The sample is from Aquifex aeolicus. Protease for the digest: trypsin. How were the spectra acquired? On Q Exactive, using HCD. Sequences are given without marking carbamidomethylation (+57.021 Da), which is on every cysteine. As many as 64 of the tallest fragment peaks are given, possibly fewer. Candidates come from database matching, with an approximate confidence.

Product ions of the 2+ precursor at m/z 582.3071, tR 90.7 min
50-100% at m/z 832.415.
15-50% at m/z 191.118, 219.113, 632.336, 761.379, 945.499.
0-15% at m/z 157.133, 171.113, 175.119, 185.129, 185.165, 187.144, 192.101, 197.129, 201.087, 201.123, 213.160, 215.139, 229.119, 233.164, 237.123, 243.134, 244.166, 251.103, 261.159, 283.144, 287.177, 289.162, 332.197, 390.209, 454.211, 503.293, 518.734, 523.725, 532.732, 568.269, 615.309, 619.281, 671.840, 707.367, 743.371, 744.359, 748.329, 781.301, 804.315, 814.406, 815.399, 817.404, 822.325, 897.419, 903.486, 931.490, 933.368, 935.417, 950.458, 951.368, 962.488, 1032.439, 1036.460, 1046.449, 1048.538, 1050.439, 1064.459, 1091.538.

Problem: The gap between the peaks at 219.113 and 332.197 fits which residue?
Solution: A difference of 113.084 is observed; it matches leucine or isoleucine (L/I), residue mass 113.084.

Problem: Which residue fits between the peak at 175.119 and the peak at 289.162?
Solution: Between the peaks lies a gap of 114.043, matching asparagine (N), for which the residue mass is 114.043.

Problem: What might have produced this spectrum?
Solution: AFIAEELTNR 99%

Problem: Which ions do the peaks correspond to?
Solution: 157.133 [internal IA-CO], 175.119 [y1], 185.129 [internal IA], 187.144 [internal LT-CO], 191.118 [a2], 197.129 [internal LT-H2O], 201.087 [internal AE], 215.139 [internal LT], 219.113 [b2], 233.164 [internal FI-CO], 243.134 [internal EL], 261.159 [internal FI], 289.162 [y2], 332.197 [b3], 390.209 [y3], 503.293 [y4], 615.309 [y5-NH3], 632.336 [y5], 743.371 [y6-H2O], 744.359 [y6-NH3], 761.379 [y6], 814.406 [y7-H2O], 832.415 [y7], 945.499 [y8]